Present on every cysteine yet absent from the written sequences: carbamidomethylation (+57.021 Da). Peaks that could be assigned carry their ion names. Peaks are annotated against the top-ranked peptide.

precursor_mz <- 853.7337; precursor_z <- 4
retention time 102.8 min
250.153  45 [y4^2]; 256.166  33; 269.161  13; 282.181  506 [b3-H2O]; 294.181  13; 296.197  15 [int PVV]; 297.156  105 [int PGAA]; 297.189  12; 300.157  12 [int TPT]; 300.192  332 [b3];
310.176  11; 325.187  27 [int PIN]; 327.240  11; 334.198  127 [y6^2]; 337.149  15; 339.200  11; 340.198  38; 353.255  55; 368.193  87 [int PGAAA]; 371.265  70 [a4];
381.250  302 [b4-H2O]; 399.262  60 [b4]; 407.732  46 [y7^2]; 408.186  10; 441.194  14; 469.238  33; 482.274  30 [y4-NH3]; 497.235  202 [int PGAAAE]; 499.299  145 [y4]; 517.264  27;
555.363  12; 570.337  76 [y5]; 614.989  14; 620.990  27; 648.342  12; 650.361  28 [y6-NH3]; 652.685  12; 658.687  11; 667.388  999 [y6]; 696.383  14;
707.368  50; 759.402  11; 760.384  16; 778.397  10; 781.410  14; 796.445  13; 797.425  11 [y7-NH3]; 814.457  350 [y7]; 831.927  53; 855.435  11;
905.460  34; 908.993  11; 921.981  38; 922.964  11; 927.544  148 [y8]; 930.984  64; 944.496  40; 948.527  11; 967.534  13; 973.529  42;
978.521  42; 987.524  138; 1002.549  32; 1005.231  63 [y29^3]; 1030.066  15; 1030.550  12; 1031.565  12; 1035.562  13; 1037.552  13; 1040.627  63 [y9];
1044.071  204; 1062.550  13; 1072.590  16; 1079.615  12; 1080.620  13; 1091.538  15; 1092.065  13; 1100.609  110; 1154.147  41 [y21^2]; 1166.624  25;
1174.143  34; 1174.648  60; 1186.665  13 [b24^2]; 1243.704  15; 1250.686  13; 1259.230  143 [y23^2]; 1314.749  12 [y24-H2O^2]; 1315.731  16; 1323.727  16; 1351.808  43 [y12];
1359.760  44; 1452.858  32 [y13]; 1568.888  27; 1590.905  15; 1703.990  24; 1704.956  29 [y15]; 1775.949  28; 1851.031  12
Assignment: VVTVPGAAAEPLPVVHVAHDTPTLLLFPAPINR (0.90)
PTMs: none
Elemental formula: C159H255N41O42
Calculated monoisotopic mass: 3410.9078 Da
Explained intensity: 69%
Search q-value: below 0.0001
Source protein: DUF2381 family protein (MXAN_3181, Q1D7I9)
Residues: 34-66
Observed mass: 3410.906 Da

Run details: This sample is of Myxococcus xanthus DK 1622 origin. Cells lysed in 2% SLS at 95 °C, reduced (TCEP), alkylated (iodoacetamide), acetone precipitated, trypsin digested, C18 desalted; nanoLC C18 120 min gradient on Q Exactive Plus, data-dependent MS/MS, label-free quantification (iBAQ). Recorded for this sample: strain: DK1622 derivative. The protease here was trypsin.